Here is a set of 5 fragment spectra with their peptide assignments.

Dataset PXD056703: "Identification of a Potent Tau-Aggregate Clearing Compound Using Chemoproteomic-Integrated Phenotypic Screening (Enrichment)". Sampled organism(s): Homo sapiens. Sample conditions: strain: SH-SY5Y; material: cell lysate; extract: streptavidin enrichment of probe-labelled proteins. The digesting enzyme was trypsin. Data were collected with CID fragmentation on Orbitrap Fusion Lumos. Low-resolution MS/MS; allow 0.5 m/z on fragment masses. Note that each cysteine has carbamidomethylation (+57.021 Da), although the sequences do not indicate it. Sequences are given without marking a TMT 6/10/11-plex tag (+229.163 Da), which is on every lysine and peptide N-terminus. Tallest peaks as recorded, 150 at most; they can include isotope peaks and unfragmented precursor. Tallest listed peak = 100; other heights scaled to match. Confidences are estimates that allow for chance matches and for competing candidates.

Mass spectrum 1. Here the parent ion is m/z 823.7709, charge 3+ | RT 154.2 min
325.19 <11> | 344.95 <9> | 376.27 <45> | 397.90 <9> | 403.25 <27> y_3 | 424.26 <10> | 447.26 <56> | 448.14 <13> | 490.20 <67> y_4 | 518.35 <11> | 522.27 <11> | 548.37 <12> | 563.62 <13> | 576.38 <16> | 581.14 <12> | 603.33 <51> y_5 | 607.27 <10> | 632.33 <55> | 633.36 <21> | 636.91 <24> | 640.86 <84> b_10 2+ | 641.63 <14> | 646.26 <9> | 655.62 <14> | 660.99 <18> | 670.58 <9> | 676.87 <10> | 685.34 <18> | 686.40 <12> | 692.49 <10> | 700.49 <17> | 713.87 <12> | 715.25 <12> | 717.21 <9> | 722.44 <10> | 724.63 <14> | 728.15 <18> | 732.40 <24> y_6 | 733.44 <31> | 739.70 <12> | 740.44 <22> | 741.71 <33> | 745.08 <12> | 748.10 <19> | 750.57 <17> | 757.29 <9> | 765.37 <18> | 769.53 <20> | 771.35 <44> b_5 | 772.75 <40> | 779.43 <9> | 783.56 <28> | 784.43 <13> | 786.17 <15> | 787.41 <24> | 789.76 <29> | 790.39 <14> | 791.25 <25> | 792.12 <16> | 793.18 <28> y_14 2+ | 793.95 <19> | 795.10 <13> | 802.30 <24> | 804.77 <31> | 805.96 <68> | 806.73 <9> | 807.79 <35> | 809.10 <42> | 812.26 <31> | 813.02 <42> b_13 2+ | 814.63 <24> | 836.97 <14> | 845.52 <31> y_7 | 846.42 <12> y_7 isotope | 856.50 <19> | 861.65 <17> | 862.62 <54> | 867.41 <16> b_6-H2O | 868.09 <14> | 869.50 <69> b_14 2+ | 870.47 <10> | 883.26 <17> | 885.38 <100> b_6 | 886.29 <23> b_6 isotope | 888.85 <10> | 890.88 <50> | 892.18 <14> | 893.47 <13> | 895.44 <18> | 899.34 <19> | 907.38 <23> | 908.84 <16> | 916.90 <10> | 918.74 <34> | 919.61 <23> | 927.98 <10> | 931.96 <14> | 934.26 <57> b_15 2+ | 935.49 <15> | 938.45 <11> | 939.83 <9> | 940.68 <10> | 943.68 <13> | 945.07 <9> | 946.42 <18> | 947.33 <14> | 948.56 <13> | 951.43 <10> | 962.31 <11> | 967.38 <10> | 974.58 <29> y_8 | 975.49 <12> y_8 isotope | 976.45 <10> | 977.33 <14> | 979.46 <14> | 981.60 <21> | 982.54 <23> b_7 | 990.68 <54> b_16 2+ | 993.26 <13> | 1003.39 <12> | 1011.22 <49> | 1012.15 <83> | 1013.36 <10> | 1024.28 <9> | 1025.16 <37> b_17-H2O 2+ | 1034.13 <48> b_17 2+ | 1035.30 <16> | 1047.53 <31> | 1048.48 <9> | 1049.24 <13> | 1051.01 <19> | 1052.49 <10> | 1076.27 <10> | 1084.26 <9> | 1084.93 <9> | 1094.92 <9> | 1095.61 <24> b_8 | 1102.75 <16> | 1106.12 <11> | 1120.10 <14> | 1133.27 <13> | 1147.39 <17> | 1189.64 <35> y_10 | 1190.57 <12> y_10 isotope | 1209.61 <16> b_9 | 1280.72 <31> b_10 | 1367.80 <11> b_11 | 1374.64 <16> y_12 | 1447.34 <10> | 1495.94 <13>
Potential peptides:
1. LADELNPLNASQEIELSLDR 99%
Elemental formula: C103[13C]4H178N27[15N]O38 | Monoisotopic mass: 2468.2961 Da | From protein: Integrator complex subunit 15 (INTS15, Q96N11)

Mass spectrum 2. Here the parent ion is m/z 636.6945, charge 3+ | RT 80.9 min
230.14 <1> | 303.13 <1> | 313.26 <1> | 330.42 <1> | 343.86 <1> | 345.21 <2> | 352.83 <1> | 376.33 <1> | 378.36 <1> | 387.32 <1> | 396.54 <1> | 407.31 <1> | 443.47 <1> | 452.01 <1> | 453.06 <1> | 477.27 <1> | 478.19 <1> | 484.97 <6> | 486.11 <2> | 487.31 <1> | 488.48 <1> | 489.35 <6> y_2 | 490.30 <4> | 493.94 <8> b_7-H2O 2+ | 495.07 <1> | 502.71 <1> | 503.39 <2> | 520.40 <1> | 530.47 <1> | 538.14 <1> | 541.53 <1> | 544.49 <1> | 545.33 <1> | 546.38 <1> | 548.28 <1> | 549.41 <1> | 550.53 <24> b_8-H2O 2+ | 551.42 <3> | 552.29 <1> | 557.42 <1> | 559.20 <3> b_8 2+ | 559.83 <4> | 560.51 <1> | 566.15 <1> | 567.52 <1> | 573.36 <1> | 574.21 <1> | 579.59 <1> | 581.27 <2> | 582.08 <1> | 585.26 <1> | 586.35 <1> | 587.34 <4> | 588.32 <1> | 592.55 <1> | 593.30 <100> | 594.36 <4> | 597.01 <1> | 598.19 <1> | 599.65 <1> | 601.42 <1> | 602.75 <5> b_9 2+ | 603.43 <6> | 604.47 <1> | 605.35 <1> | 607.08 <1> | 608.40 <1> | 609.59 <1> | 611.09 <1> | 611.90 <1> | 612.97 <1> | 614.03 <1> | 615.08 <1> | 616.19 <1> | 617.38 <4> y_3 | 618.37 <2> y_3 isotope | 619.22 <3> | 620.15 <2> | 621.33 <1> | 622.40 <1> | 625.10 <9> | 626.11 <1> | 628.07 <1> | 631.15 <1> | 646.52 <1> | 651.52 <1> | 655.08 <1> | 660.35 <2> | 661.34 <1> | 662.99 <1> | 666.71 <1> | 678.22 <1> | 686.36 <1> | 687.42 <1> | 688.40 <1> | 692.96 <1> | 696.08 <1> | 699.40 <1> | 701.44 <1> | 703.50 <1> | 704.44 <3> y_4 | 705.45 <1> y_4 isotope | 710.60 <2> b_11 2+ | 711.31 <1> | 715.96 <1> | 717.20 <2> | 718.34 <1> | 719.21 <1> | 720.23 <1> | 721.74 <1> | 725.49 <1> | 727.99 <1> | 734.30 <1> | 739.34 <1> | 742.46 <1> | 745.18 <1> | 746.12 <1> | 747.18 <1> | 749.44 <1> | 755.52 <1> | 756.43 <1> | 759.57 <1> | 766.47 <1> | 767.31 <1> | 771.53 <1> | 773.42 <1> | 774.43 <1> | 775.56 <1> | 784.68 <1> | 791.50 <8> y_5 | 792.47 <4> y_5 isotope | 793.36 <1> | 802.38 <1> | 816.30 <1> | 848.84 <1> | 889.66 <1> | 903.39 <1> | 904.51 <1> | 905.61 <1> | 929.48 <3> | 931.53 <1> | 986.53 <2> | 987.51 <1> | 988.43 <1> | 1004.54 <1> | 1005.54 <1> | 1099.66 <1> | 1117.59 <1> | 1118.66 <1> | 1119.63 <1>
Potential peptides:
1. SNIEETTISSQKI 90%
Elemental formula: C76[13C]8H144N18[15N]2O29 | Monoisotopic mass: 1907.0617 Da | From protein: Alpha-internexin (INA, Q16352)

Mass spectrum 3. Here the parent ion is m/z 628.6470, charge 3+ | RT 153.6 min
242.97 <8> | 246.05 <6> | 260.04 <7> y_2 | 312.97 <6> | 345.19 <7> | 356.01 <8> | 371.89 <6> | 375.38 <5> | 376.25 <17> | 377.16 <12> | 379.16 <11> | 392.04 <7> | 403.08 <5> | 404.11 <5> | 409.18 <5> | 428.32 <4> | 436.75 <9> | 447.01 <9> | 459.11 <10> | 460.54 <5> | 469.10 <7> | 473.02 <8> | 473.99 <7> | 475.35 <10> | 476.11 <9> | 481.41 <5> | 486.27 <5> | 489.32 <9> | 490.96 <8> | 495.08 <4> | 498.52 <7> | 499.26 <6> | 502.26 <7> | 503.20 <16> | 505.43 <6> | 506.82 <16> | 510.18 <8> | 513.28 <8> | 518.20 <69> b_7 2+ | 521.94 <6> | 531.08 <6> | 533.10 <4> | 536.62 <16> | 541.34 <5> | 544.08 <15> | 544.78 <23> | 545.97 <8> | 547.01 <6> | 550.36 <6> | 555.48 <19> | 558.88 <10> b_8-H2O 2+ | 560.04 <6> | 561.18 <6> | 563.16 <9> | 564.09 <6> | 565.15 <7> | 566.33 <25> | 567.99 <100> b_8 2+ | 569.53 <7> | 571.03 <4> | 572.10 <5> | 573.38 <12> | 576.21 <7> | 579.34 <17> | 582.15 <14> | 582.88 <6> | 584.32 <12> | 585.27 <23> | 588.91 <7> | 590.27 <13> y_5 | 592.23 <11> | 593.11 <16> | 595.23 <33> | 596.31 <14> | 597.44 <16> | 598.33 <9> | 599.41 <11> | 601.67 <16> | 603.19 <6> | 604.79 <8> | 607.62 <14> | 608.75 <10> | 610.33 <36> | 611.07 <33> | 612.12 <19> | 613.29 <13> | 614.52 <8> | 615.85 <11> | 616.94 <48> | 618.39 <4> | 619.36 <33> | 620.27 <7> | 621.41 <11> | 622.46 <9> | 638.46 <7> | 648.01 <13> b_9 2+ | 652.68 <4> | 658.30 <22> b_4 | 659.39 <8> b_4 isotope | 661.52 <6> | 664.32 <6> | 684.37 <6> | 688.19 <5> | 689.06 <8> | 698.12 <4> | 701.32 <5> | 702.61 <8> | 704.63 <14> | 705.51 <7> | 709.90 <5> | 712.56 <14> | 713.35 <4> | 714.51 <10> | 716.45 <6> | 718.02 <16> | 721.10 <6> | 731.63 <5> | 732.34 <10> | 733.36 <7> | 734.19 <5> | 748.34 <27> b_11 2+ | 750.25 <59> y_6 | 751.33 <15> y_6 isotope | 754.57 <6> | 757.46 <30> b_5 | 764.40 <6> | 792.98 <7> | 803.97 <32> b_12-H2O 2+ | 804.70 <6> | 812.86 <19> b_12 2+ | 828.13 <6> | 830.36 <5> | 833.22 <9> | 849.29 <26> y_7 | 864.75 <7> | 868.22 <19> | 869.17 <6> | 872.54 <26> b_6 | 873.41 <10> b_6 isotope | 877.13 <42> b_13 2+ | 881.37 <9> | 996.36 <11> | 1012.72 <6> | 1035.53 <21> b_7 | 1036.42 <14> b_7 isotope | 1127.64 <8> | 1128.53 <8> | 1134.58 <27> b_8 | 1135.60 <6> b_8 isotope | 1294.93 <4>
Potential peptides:
1. VTDLVDYVCNSEQL 90%
Elemental formula: C78[13C]4H131N18[15N]O29S | Monoisotopic mass: 1882.9185 Da | From protein: Remodeling and spacing factor 1 (RSF1, Q96T23)

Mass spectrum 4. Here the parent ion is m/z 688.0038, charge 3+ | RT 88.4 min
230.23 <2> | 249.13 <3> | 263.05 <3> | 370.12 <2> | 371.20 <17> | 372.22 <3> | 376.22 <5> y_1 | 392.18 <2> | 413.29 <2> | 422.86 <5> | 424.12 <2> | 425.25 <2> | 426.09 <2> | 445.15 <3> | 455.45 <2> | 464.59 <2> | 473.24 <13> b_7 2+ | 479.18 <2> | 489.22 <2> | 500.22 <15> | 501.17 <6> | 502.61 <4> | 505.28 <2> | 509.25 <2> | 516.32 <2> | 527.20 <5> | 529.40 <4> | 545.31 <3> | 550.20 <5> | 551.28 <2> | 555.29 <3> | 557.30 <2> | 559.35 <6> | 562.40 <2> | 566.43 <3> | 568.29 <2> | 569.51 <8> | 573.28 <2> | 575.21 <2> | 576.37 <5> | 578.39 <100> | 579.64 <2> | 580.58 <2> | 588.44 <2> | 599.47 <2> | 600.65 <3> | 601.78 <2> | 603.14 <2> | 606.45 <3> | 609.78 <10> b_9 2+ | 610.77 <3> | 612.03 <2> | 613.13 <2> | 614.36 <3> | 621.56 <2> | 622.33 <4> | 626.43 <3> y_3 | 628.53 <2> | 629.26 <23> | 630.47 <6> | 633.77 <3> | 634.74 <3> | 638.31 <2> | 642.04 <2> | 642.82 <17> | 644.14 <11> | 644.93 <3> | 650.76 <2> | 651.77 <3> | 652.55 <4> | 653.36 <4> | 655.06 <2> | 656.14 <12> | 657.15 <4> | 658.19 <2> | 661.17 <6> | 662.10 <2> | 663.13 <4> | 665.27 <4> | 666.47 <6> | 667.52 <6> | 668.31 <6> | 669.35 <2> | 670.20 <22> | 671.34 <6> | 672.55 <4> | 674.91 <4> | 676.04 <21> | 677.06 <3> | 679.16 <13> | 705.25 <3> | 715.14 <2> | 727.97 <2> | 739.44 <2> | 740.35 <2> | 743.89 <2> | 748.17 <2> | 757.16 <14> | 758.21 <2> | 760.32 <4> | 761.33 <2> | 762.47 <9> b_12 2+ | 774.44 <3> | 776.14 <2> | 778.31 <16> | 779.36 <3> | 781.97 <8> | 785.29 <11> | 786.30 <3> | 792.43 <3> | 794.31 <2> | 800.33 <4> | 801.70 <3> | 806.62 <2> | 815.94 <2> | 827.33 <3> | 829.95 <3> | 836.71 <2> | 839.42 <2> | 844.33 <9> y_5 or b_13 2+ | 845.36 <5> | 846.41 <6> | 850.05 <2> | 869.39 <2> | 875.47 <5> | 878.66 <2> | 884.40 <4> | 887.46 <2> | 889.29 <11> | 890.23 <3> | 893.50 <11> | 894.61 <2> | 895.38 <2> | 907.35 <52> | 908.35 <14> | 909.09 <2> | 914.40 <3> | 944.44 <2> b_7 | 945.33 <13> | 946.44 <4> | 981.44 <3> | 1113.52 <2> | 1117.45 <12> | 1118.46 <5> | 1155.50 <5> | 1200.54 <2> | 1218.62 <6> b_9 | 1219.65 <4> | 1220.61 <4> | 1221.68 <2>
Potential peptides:
1. DNDVAVTNCAM(ox)SYK 90%
Elemental formula: C80[13C]8H142N20[15N]2O30S2 | Monoisotopic mass: 2060.9913 Da | From protein: Tenascin-R (TNR, Q92752)

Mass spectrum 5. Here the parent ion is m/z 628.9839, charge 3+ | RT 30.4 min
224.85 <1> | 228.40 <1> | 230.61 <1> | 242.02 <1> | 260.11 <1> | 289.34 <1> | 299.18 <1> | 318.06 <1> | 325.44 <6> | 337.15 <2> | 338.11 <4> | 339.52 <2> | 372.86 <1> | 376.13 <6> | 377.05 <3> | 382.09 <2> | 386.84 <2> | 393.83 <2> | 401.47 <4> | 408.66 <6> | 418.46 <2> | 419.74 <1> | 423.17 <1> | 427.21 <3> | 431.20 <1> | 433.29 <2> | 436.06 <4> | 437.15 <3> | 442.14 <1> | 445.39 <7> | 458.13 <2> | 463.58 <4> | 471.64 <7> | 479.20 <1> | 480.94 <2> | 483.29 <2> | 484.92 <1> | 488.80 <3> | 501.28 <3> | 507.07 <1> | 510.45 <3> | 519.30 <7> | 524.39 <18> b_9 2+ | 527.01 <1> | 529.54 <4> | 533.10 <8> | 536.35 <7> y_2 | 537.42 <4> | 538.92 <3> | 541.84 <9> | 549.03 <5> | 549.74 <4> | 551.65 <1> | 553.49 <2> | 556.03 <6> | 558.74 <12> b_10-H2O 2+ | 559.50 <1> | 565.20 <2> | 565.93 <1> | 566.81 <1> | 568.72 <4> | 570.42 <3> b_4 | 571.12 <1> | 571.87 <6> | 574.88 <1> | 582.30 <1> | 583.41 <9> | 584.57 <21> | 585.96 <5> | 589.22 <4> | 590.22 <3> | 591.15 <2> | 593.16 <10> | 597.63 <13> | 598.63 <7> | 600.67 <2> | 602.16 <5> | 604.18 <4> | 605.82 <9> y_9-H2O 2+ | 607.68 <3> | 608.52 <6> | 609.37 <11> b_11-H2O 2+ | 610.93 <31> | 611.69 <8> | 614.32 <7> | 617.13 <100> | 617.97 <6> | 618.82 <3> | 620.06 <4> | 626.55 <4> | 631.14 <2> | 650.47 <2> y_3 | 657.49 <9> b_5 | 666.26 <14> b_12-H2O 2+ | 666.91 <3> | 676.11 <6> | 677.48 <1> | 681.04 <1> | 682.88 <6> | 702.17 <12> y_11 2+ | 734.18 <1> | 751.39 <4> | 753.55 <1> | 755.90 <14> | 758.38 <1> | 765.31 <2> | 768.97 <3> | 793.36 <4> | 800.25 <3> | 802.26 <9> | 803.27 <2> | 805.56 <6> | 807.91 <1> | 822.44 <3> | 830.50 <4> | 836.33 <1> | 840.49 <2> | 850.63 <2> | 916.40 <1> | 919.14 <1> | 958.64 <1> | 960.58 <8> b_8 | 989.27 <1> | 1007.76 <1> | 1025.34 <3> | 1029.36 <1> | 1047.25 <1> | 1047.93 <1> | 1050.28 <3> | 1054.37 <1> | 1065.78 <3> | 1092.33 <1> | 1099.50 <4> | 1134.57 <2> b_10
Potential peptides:
1. GPVSSTSDSSTNCK 90%
Elemental formula: C70[13C]8H131N19[15N]2O30S | Monoisotopic mass: 1883.9301 Da | From protein: Trinucleotide repeat-containing gene 6A protein (TNRC6A, Q8NDV7)